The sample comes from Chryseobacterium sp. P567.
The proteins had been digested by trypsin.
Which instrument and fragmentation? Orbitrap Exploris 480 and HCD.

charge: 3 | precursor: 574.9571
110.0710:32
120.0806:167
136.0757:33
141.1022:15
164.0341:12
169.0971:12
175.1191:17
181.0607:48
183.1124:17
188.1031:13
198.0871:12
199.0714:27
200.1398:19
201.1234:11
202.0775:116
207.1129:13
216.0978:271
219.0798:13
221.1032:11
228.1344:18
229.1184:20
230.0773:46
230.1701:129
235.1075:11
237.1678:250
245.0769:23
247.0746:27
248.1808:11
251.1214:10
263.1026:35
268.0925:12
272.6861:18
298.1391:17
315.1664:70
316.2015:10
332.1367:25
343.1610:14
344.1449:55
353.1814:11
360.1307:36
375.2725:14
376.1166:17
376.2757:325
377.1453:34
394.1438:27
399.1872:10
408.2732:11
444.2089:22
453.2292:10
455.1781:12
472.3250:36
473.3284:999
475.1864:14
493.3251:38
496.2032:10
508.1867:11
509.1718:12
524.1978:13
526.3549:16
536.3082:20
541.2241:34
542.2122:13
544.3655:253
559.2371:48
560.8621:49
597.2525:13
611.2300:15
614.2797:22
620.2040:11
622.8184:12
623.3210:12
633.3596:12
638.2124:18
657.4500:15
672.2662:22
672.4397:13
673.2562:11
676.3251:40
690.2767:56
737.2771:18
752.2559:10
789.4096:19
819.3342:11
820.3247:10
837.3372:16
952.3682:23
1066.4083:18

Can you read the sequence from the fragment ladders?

The precursor m/z of 574.9571 at charge 3+ translates to a neutral mass of 1721.849 Da.

Start at 19.018 (water plus a proton) and follow the y series from the C-terminus:
y1 376.2757: +357.2579 = K(+229.16)
y2 473.3284: +97.0527 = P
y3 544.3655: +71.0371 = A
y4 657.4500: +113.0845 = L/I
Gap between the last y ion and the whole peptide (MH+): 1065.41 = a stretch of undetermined residues

b fragments, read from the N-terminus, starting with one proton (1.007):
b2 216.0978: +215.0905 = a gap that may be N + T, or Q + S (this step gives no order)
b3 315.1664: +99.0686 = V
b4 444.2089: +129.0425 = E
b5 559.2371: +115.0282 = D
b6 690.2767: +131.0396 = M
b7 837.3372: +147.0605 = F
b8 952.3682: +115.0310 = D
b9 1066.4083: +114.0401 = N

Putting the steps together: [gap 215.0905]VEDMFDNLAPK(+229.16). This is not a full sequence. L stands for leucine or isoleucine, which have the same mass.

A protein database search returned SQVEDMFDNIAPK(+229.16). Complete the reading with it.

Gap 215.0905 -> SQ (215.091)
The whole peptide comes to 1721.850 Da, against 1721.849 measured.

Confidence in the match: 0.99
Fragment annotation: {"y2": 473.3284, "y1": 376.2757, "b2": 216.0978, "y3": 544.3655, "y2²⁺": 237.1678, "imm F": 120.0806, "intact tag": 230.1701, "b3": 315.1664, "b6": 690.2767, "int. VED": 344.1449, "b5": 559.2371, "int. DN": 230.0773, "int. FD": 263.1026, "b5-H2O": 541.2241, "int. FDN": 377.1453, "b2-NH3": 199.0714, "int. DM": 247.0746, "int. DMF": 394.1438, "int. ED": 245.0769, "b8": 952.3682, "b4": 444.2089, "b6-H2O": 672.2662, "int. VE": 229.1184, "int. QV-CO": 200.1398, "y3²⁺": 272.6861, "int. QV": 228.1344, "b9": 1066.4083, "b3-NH3": 298.1391, "int. EDM": 376.1166, "y3-H2O": 526.3549, "b7": 837.3372, "y4": 657.4500, "int. AP-CO": 141.1022, "int. VEDM": 475.1864, "int. DNI": 343.1610, "int. DM-CO": 219.0798, "b5-NH3": 542.2122, "a2": 188.1031, "int. AP": 169.0971, "int. DMFD": 509.1718, "b2-H2O": 198.0871, "int. MFDN": 508.1867, "b7-H2O": 819.3342, "int. VE-CO": 201.1234, "int. FD-CO": 235.1075, "b6-NH3": 673.2562, "b7-NH3": 820.3247}